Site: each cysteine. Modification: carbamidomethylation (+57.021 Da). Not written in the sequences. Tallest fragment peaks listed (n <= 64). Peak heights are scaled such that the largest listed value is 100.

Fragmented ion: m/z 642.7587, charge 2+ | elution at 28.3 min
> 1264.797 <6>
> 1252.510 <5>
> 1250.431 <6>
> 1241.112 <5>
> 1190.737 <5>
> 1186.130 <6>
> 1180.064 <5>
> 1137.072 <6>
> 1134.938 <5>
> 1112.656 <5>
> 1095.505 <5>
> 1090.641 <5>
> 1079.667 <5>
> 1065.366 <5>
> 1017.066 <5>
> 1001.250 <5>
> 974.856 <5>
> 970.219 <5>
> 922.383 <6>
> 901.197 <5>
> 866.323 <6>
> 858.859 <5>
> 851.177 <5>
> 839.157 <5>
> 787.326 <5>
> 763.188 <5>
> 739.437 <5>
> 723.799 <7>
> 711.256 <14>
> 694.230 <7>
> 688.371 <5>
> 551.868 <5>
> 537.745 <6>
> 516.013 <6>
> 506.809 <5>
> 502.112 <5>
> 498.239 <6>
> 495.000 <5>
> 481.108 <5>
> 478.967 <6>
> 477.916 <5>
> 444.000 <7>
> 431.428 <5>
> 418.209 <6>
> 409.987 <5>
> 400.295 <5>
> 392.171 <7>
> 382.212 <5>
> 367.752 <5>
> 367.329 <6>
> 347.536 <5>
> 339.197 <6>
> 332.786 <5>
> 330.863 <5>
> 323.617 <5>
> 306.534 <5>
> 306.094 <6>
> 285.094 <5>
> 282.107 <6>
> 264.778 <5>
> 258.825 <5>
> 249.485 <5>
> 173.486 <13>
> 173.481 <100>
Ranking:
- SPNFQGM[+15.9949]DCGR, 0.60
- something else, 0.40
Precursor neutral mass: 1283.503 Da
Ions assigned: b(3)-NH3 (282.107), y(3) (392.171), y(6)-NH3 (694.230), y(6) (711.256), y(8)-CH4SO (922.383)

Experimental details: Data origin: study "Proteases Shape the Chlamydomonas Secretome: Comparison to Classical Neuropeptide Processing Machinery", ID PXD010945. The sample material stems from Chlamydomonas reinhardtii. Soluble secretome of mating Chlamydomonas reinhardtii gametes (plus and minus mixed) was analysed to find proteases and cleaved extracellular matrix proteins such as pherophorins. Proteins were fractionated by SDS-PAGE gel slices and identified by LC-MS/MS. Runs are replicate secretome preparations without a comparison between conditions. Conditions of this sample: material: soluble secretome of mating gametes; extract: SDS-PAGE gel slice, tryptic digest. The peptides come from proteins digested with trypsin. MS2 spectra: HCD, acquired on Orbitrap Fusion.